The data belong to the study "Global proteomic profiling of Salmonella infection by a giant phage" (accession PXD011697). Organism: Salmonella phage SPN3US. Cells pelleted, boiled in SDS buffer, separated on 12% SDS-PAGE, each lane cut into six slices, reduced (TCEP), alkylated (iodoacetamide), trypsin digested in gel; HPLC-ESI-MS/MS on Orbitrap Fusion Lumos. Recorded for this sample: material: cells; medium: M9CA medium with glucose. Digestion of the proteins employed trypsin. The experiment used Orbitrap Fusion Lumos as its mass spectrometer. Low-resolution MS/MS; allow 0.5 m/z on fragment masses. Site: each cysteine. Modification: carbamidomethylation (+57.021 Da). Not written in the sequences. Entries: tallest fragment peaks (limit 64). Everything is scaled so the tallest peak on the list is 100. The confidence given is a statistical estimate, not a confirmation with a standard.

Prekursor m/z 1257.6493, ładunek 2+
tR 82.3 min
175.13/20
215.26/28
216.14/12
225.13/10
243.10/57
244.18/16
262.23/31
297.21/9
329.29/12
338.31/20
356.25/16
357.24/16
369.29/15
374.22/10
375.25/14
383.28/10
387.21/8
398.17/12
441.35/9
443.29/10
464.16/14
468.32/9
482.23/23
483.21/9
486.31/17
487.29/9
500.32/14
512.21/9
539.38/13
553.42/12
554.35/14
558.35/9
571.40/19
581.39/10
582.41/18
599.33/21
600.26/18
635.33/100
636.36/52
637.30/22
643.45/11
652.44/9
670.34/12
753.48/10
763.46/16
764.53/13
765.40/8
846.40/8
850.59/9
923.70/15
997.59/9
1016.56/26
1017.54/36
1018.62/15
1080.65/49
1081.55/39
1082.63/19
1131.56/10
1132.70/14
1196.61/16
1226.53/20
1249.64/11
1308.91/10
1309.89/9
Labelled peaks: y5+ at 635.33; b2+ at 243.10; y5+ 13C at 636.36; y9+ at 1080.65; y9+ 13C at 1081.55; y2+ at 262.23; b5-H2O+ at 482.23; b6+ at 599.33; b3-H2O+ at 338.31; y1+ at 175.13; a6+ at 571.40; y3-H2O+ at 357.24; y6+ at 763.46; b3+ at 356.25; b5+ at 500.32; y3+ at 375.25; b7+ at 670.34; b8-H2O+ at 753.48; b6-H2O+ at 581.39; b4+ at 443.29; b2-H2O+ at 225.13; b7-H2O+ at 652.44; b5-H2O+ 13C at 483.21
Possible sequences:
#1 ELLSGVATNSAYLDGLM[Oxidation]KPYLSR (confidence 0.99)
Mods: oxidation on M17
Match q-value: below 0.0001
Precursor neutral mass: 2513.284 Da